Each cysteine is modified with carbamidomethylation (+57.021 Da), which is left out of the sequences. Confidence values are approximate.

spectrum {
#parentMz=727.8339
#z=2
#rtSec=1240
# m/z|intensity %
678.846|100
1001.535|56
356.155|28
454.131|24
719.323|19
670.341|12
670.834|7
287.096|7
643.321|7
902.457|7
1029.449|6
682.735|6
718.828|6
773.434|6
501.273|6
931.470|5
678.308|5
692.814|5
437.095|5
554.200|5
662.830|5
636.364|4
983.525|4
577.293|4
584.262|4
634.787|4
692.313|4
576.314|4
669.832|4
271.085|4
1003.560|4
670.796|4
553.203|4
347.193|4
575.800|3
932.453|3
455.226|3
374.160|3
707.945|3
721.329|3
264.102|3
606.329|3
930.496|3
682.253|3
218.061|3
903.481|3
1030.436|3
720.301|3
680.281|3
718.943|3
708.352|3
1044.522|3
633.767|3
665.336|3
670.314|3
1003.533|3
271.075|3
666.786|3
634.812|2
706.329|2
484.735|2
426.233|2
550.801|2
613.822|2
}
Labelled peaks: 454.131 = y4 | 553.203 = y5 +V | 682.253 = y6 +E | 1029.449 = y9 +PLH | 692.313 = y12++ +PEK | 426.233 = b4 | 636.364 = b6 +PL | 773.434 = b7 +H | 902.457 = b8 +E | 1001.535 = b9 +V | 501.273 = b9++ | 356.155 = y4-H3PO4 | 455.226 = y5-H3PO4 | 584.262 = y6-H3PO4 | 721.329 = y7-H3PO4 | 931.470 = y9-H3PO4 | 634.787 = y11-H2O++ | 643.321 = y12-H3PO4++ | 983.525 = b9-H2O | 678.846 = parent-H3PO4++ | 718.828 = parent-H2O++ | 719.323 = parent-NH3++ | 576.314 = int. PLHEV | 692.814 = y12++ isotope
Candidate peptides:
- APEKPLHEVPS[+79.9663]GN (prob. 0.99)
Modifications: phosphorylation on S11; Formula: C60H96N17O23P; Mass error: -4.8 ppm; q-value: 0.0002; From protein: SH3 domain-containing kinase-binding protein 1 (SH3KBP1, Q96B97); Location: 69-81; Precursor neutral mass: 1453.653 Da; Specificity: one end was not made by the enzyme; Order not fixed by the main ion series: P2-K4, P5-L6, P10-N13

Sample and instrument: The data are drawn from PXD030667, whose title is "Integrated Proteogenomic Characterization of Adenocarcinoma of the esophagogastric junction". Sample organism: Homo sapiens. The peptides come from proteins digested with trypsin. Instrument of acquisition: autoflex.